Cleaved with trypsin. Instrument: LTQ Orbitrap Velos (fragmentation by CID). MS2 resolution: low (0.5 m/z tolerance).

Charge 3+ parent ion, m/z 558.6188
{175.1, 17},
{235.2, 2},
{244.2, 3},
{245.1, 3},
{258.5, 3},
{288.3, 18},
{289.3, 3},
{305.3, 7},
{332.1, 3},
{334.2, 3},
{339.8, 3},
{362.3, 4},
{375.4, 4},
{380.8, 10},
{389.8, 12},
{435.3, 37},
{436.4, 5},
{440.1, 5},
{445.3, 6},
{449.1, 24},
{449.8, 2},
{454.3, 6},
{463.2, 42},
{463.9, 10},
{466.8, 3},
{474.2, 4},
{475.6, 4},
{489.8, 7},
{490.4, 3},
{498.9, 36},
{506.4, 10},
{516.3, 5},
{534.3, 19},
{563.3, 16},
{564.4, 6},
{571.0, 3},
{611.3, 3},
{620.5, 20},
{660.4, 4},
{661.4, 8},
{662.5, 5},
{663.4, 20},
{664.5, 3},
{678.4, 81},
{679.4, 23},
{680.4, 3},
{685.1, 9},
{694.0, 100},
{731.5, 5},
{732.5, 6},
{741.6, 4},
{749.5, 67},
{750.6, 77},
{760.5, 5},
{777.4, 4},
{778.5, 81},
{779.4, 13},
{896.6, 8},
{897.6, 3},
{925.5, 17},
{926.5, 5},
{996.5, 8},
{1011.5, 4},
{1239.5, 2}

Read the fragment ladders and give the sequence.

The precursor ion (m/z 558.6188, charge 3+) has a neutral mass of 1672.835 Da.

For the y series, read from the C-terminus and start from water plus a proton (19.018):
y1 175.1: +156.1 = R
y2 288.3: +113.2 = L/I
y3 435.3: +147.0 = F
y4 563.3: +128.0 = Q
y5 678.4: +115.1 = D
y6 749.5: +71.1 = A
y7 896.6: +147.1 = F
y8 1011.5: +114.9 = D
Delta (MH+ - last y): 662.3 = residues left unassigned

The b ions, taken from the N-terminus, build up from a proton (1.007):
b1 362.3: +361.3 = G with the terminal +304.21
b3 534.3: +172.0 = possibly A + T, or D + G
b4 663.4: +129.1 = E
b5 778.5: +115.1 = D
b6 925.5: +147.0 = F
b7 996.5: +71.0 = A

What the steps support is [iTRAQ8plex]-G(172.0 Da)EDFADQFLR; they leave the rest open. Read L as L or I.

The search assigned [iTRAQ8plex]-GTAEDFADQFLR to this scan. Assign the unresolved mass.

TA accounts for the 172.0 gap (calc. 172.085).
The peptide's calculated mass is 1672.836 Da.

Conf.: confident, 99%
Interpreted peaks: 175.1 -> y1, 288.3 -> y2, 334.2 -> a1, 339.8 -> y5++, 362.3 -> b1, 375.4 -> y6++, 389.8 -> b5++, 435.3 -> y3, 436.4 -> y3 13C, 445.3 -> b2-H2O, 449.1 -> y7++, 454.3 -> b6-H2O++, 463.2 -> b6++ or b2, 489.8 -> b7-H2O++, 498.9 -> b7++, 506.4 -> a3 or y8++, 516.3 -> b3-H2O, 534.3 -> b3, 563.3 -> y4, 564.4 -> y4 13C, 571.0 -> y9++, 611.3 -> b9-H2O++, 620.5 -> b9++, 660.4 -> y5-H2O, 661.4 -> y5-NH3, 662.5 -> y5-NH3 13C, 663.4 -> b4, 664.5 -> b4 13C, 678.4 -> y5, 679.4 -> y5 13C, 685.1 -> b10-H2O++, 694.0 -> b10++, 749.5 -> y6, 750.6 -> b11++, 760.5 -> b5-H2O, 778.5 -> b5, 779.4 -> b5 13C, 896.6 -> y7, 897.6 -> y7 13C, 925.5 -> b6, 926.5 -> b6 13C, 996.5 -> b7, 1011.5 -> y8